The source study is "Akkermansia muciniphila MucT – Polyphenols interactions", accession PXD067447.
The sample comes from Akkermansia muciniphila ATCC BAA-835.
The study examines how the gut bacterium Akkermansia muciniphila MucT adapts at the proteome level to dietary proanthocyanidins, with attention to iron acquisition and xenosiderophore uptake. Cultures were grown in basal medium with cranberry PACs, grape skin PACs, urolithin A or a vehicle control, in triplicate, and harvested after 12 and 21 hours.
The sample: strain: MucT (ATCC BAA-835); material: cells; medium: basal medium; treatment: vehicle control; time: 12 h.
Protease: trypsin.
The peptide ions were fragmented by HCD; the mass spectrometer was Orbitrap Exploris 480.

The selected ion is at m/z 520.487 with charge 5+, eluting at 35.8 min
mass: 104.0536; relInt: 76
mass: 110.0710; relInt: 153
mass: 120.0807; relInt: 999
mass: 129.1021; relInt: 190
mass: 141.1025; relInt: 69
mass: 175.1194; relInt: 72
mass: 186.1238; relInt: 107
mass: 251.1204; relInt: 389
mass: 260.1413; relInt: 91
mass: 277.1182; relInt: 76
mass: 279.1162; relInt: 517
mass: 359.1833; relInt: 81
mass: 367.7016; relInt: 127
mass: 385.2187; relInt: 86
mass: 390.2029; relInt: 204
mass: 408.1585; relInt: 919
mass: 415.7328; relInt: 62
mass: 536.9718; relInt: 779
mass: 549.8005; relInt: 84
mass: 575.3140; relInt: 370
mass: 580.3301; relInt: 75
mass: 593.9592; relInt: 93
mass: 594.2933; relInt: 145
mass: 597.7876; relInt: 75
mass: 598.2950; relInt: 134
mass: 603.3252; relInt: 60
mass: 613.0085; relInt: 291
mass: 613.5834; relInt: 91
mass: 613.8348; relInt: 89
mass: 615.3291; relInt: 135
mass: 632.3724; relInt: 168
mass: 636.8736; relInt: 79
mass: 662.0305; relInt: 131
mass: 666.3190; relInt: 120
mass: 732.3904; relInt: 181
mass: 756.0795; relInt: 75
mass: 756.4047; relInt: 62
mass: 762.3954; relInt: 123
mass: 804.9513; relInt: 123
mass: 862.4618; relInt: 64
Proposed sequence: FGKAPNFLDPVRGLLTCHIDTKR [90%]
Modifications: none | Molecular formula: C117H188N34O31S | Theoretical neutral mass: 2597.3900 Da | Bonds covered: 9 of 22 | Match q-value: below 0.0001 | Protein: Peptidase M28 (Amuc_0134, B2ULT4) | Neutral mass: 2597.399 Da | Order taken from the database: F1-K3, A4-N6, P10-C17, I19-D20, T21-K22
Labelled peaks: H immonium = 110.07; F immonium = 120.08; y1 = 175.12; int GK = 186.12; y6^2+ = 385.22; y14^3+ = 536.97; y15^3+ = 575.31; b6-17 = 598.30; y16^3+ = 613.01; b6 = 615.33; y5 = 632.37; y17^3+ = 662.03; b20^3+ = 732.39; y20^3+ = 756.08; b7 = 762.40; y14^2+ = 804.95; y15^2+ = 862.46